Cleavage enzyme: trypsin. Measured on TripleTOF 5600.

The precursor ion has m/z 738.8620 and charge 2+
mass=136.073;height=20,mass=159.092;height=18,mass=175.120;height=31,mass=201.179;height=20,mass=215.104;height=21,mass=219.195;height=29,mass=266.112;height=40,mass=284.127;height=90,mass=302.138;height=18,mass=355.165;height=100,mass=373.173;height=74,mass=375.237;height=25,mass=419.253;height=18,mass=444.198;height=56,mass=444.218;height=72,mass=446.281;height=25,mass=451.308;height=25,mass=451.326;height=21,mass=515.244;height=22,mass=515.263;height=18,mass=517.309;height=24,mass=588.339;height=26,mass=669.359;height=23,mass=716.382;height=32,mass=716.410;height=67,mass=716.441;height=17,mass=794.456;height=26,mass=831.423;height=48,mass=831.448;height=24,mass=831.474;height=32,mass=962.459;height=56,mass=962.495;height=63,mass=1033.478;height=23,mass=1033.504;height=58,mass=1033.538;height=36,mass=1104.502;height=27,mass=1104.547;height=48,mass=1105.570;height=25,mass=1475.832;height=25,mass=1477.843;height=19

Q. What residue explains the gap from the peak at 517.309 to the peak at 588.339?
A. Taking the difference yields 71.030, in agreement with alanine (A), residue mass 71.037.

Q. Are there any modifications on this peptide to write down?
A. Yes, list acetylation on the N-terminus.

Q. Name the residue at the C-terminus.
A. Arginine, written R.

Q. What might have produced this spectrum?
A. [+42.0106]-ATSAAAMDGAAAASLR
Confidence in the match: 0.99
Alternatives: nothing close

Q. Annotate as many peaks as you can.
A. 175.120 -> y1 +R, 375.237 -> y3 +SL, 446.281 -> y4 +A, 517.309 -> y5 +A, 588.339 -> y6 +A, 716.410 -> y8 +GA, 831.423 -> y9 +D, 962.459 -> y10 +M, 1033.504 -> y11 +A, 1104.547 -> y12 +A, 215.104 -> b2 +[+42.0106]-AT, 302.138 -> b3 +S, 373.173 -> b4 +A, 515.244 -> b6 +AA, 284.127 -> b3-H2O, 355.165 -> b4-H2O